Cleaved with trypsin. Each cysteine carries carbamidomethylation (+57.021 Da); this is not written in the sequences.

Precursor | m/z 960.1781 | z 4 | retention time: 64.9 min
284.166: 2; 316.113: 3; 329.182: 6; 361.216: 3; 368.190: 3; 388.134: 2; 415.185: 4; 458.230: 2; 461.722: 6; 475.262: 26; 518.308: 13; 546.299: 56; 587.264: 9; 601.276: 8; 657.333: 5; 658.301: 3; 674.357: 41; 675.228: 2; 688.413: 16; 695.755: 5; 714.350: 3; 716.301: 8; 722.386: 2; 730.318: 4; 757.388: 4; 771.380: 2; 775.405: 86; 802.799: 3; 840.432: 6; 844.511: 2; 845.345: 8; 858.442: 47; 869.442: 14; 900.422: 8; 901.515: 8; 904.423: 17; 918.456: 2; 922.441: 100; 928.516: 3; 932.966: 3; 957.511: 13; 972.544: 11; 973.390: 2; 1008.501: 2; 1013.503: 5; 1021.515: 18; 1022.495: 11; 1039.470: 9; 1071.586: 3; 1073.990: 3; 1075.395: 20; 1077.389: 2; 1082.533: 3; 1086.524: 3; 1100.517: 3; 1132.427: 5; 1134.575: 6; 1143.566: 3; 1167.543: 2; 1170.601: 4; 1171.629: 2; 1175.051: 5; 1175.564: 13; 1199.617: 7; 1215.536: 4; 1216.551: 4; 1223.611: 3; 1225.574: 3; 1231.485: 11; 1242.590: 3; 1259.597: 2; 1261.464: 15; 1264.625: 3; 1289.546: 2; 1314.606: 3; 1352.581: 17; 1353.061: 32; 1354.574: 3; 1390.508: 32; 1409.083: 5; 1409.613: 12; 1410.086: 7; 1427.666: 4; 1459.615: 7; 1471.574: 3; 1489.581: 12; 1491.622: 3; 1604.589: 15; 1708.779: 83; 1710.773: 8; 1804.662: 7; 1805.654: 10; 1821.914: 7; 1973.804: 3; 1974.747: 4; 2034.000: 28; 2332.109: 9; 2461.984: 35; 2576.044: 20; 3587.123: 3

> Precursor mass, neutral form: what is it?
Neutral mass: 3836.683 Da; formula: (m/z − 1.00728) × 4.

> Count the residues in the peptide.
It has 34 residues.

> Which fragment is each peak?
361.216 -> y3 +VSR, 475.262 -> y4 +N, 546.299 -> y5 +A, 674.357 -> y6 +Q, 775.405 -> y7 +T, 922.441 -> y8 +M[Oxidation], 461.722 -> y8 2+, 1021.515 -> y9 +V, 1134.575 -> y10 +L, 2034.000 -> y18, 1175.051 -> y21 2+ +DAE, 329.182 -> b3 +AKE, 458.230 -> b4 +E, 587.264 -> b5 +E, 716.301 -> b6 +E, 845.345 -> b7 +E, 1075.395 -> b9 +DD, 1132.427 -> b10 +G, 1261.464 -> b11 +E, 1390.508 -> b12 +E, 695.755 -> b12 2+, 1489.581 -> b13 +V, 1604.589 -> b14 +D, 802.799 -> b14 2+, 1804.662 -> b16 +AE, 1974.747 -> b18 +GI, 2461.984 -> b22, 1231.485 -> b22 2+, 1352.581 -> b24 2+ +IE, 1409.083 -> b25 2+ +L, 657.333 -> y6-NH3, 757.388 -> y7-H2O, 858.442 -> y8-CH4SO, 904.423 -> y8-H2O, 957.511 -> y9-CH4SO, 1008.501 -> y18-H2O 2+, 2332.109 -> y21-NH3, 1471.574 -> b13-H2O, 316.113 -> int(GEE), 388.134 -> int(EEE), 1805.654 -> b16 M+1

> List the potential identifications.
AKEEEEEDDGEEVDAEGIEDKDIELVM[Oxidation]TQANVSR
Conf.: 0.99

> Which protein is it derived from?
Nascent polypeptide-associated complex subunit alpha (SMACR_01320, A0A8S8ZSP6), residues 144 to 177.

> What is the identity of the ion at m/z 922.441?
The identity of the m/z 922.441 peak is y8: the last 8 residues (MTQANVSR), charge 1+.

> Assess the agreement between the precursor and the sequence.
The calculated m/z comes out at 960.1799, for an error of -1.9 ppm.